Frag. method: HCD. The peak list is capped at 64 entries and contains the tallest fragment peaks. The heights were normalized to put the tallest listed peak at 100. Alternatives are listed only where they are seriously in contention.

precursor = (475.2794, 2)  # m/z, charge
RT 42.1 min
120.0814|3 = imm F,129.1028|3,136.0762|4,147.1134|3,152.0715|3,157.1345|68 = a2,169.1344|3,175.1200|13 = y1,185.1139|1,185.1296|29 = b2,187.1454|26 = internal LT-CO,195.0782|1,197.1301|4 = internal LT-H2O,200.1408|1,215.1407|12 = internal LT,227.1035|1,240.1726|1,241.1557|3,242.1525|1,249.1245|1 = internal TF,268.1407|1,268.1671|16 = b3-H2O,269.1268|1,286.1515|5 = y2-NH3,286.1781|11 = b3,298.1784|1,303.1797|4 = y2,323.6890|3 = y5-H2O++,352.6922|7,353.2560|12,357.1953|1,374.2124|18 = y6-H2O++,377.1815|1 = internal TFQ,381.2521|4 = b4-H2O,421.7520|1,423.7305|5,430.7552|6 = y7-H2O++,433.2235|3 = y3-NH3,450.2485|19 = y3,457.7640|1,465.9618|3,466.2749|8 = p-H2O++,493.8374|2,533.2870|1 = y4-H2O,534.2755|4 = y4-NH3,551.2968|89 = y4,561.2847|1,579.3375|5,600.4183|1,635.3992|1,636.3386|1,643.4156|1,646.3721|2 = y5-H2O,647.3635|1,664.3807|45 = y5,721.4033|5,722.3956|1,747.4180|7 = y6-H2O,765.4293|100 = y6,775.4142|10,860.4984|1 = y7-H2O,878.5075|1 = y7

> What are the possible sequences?
ALTLTFQR - 99%

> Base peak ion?
The ion y6 accounts for m/z 765.4293: the last 6 residues (TLTFQR), charge 1+.